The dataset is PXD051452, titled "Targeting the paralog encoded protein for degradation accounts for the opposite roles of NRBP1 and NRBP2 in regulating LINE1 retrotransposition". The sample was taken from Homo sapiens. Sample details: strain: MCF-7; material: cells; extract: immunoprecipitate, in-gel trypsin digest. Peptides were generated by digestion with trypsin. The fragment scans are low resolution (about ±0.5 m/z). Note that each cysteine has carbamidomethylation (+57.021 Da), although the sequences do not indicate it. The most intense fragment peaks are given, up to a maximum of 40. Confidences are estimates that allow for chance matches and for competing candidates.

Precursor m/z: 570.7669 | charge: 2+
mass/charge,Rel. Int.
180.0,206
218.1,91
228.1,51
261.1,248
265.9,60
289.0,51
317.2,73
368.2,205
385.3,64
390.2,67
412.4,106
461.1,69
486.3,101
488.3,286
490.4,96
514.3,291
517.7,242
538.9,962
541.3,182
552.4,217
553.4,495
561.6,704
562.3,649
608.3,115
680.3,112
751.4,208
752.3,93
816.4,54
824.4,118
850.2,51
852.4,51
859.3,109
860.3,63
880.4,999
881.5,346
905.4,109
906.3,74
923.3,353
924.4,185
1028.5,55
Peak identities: 218.1 is y2; 317.2 is y3; 680.3 is y6; 751.4 is y7; 880.4 is y8; 514.3 is y9^2; 261.1 is b2; 390.2 is b3; 461.1 is b4; 608.3 is b5; 824.4 is b7; 923.3 is b8; 905.4 is b8-H2O; 561.6 is prec-H2O^2; 752.3 is y7 iso1; 881.5 is y8 iso1; 906.3 is b8-H2O iso1; 924.4 is b8 iso1
Putative peptide: LM(ox)EAM(ox)SEVKA
Posterior probability: 0.99
Other candidates: -
Modifications: oxidation on M2 and oxidation on M5
Elemental formula: C46H81N11O18S2
Calculated mass: 1139.5202 Da
Mass error: -0.9 ppm
Intensity explained: 49%
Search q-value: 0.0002
Organism: Homo sapiens
Neutral mass: 1139.519 Da